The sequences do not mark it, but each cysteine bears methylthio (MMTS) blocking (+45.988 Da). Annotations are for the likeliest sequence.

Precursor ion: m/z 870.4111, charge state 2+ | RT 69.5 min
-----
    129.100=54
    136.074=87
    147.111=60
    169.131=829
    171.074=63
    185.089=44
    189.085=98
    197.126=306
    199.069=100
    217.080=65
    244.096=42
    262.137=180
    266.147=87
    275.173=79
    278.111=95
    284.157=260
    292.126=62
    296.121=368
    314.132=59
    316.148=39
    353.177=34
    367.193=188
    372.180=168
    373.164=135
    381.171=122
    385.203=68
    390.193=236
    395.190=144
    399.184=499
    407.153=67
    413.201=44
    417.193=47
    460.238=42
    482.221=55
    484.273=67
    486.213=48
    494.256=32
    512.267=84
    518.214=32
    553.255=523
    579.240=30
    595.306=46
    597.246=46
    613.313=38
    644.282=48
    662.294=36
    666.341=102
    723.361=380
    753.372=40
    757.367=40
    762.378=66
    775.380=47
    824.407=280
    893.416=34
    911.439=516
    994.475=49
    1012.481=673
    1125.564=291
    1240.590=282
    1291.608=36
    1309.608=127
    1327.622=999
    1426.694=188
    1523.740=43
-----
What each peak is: y1-H2O (129.100), immonium Y (136.074), y1 (147.111), internal PV-CO (169.131), internal SP (185.089), a2 (189.085), internal PV (197.126), b2-H2O (199.069), b2 (217.080), y2 (262.137), internal SPV-H2O (266.147), internal SPV (284.157), internal YQ (292.126), b3-H2O (296.121), b3 (314.132), internal SDL (316.148), y3-H2O (372.180), y3-NH3 (373.164), a4 (385.203), y3 (390.193), b4-H2O (395.190), internal PVSD (399.184), internal YQD (407.153), b4 (413.201), internal SDLT (417.193), b5-H2O (482.221), internal PVSDL (512.267), y4 (553.255), b6-H2O (597.246), internal PVSDLT (613.313), y5 (666.341), y6 (723.361), y14-H2O^2 (753.372), y14^2 (762.378), y7 (824.407), y8-H2O (893.416), y8 (911.439), y9-H2O (994.475), y9 (1012.481), y10 (1125.564), y11 (1240.590), y12-H2O (1309.608), y12 (1327.622), y13 (1426.694), y14 (1523.740)
Possible sequences:
- ESPVSDLTSTGLYQDK, 0.99
Monoisotopic mass: 1738.8261 Da; Mass error: -10.6 ppm; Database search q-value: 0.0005; Protein's organism: Mus musculus; Stretches of unproven order: E1-S2

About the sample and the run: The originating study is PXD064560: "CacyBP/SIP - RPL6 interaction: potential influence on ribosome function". Taxonomy: Mus musculus. Conditions of this sample: strain: NB2a neuroblastoma cell line; material: cell lysate. Proteolytic enzyme: trypsin.